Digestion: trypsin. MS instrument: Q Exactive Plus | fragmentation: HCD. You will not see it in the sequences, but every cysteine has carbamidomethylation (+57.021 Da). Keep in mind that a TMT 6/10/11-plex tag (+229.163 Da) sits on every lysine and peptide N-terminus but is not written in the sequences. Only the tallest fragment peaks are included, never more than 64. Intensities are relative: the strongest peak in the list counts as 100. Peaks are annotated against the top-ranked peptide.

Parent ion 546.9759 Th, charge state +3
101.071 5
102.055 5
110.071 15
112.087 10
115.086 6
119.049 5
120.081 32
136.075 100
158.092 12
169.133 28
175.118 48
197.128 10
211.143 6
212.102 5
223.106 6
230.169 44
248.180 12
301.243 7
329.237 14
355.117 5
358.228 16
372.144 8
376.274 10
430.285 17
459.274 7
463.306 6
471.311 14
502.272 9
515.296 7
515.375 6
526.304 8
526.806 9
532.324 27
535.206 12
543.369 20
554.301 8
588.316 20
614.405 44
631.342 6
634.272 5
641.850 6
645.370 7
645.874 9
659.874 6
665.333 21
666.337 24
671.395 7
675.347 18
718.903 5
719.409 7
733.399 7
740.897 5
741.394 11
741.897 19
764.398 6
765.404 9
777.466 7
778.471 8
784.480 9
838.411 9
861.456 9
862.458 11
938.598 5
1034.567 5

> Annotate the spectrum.
175.12 y1 +R; 532.32 y4 +PLF; 526.30 y8^2+; 358.23 b1 +Q; 459.27 b2 +T; 588.32 b3 +E; 675.35 b4 +S; 838.41 b5 +Y; 554.30 b7^2+ +LR; 158.09 y1-NH3; 515.30 y4-NH3; 671.40 y5-NH3; 784.48 y6-NH3; 1034.57 y8-NH3; 101.07 imm Q; 102.06 imm E; 112.09 imm R-NH3; 120.08 imm F; 136.08 imm Y; 230.17 intact tag; 526.81 y8^2+ isotope

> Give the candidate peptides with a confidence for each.
QTESYLRPLFR, 0.99